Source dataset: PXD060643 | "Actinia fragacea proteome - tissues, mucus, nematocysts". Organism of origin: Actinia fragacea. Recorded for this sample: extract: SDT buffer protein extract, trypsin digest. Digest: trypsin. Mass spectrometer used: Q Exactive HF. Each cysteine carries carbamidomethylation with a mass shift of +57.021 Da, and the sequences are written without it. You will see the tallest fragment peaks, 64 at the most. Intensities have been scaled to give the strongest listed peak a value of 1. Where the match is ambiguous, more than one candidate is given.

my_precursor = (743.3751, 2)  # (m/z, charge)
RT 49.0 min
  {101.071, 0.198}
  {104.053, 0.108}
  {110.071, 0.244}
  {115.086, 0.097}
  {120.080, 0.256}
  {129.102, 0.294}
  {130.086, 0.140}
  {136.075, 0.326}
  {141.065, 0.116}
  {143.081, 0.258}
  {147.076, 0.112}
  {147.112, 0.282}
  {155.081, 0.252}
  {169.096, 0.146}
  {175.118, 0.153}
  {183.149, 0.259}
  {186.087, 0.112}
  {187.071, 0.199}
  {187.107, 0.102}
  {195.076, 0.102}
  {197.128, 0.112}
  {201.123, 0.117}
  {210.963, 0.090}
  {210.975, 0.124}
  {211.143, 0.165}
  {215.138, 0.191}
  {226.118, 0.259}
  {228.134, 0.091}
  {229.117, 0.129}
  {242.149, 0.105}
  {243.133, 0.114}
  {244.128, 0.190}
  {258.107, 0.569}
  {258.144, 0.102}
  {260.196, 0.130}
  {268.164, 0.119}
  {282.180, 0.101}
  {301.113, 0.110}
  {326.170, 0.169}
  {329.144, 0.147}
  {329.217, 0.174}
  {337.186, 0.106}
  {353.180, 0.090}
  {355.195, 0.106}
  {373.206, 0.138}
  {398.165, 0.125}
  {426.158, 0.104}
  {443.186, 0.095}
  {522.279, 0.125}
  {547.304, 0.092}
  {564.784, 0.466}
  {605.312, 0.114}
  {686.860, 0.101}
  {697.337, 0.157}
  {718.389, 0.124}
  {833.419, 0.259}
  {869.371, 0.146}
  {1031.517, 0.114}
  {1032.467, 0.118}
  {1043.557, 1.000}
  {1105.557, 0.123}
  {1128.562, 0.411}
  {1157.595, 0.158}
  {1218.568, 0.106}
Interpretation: AADANPIDIEELSK, probability 99%
Modifications: none; Formula: C63H104N16O25; Calculated mass: 1484.7359 Da; Mass error: -0.1 ppm; Share of listed intensity explained: 39%; Bonds covered: 8 of 13; Observed mass: 1484.736 Da; Stretches of unproven order: P6-I7, E10-S13
Assigned peaks:
115.09	a2+
129.10	y1-H2O+
130.09	y1-NH3+
143.08	b2+
147.11	y1+
258.11	b3+
301.11	DAN internal
326.17	PID internal
329.14	b4+
329.22	y3-H2O+
398.17	DANP internal
426.16	b5-NH3+
443.19	b5+
522.28	y9++
605.31	y5+
697.34	PIDIEE internal
718.39	y6+
833.42	y7+
1043.56	y9+
1157.60	y10+